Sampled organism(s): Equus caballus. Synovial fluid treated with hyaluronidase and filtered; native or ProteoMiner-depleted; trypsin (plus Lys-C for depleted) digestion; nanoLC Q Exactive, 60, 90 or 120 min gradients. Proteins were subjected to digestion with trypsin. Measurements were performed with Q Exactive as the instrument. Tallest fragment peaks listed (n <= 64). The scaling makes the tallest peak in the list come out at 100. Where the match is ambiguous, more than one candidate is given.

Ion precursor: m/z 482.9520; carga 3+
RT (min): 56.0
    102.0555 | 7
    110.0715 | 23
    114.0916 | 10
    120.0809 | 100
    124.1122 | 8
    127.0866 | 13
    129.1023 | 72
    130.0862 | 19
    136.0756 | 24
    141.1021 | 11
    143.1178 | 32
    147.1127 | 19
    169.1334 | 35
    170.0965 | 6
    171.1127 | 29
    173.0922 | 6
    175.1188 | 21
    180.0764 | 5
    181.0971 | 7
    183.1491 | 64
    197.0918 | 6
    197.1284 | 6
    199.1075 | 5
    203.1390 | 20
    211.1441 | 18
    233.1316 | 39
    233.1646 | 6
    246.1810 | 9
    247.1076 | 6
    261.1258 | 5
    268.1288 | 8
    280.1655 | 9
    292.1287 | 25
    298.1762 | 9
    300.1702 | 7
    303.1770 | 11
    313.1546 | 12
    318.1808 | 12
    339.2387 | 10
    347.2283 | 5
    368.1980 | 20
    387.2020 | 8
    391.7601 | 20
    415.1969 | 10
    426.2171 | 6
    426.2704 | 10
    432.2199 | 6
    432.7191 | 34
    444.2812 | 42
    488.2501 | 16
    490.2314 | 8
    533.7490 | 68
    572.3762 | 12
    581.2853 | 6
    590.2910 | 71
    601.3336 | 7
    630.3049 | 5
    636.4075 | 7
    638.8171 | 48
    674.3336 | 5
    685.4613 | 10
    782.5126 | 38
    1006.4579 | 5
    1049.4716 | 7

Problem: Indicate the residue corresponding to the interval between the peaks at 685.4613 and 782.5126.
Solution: Observed 97.0513, residue mass 97.0528, matched to proline (P).

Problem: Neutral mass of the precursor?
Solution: 1445.834 Da; that is (m/z − 1.00728) times 3.

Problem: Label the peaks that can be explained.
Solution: y1 +K at 147.1127, y2 +V at 246.1810, y3 +T at 347.2283, y4 +P at 444.2812, y5 +K at 572.3762, y6 +L at 685.4613, y7 +P at 782.5126, y7^2 at 391.7601, b2 +M[Oxidation]I at 261.1258, b11^2 at 601.3336, y1-H2O at 129.1023, y1-NH3 at 130.0862, y4-H2O at 426.2704, b2-CH4SO at 197.1284, b5-CH4SO at 488.2501, a2 at 233.1316, internal PTV-H2O at 280.1655, internal SGF at 292.1287, internal PTV at 298.1762, internal GFI at 318.1808, internal PLK at 339.2387, internal PLKPTV at 636.4075, immonium F at 120.0809

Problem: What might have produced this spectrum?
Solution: M[Oxidation]ISGFIPLKPTVK
Estimated confidence: confident, 99%

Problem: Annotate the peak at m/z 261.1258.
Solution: The peak at m/z 261.1258 comes from b2, that is, the first 2 residues (MI), charge 1+.

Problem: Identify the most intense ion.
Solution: mz=120.0809; ion=immonium F; description=the immonium ion of phenylalanine

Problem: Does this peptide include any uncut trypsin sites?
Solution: None.

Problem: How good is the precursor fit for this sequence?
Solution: theoretical_mz=482.9511; error=+1.8 ppm.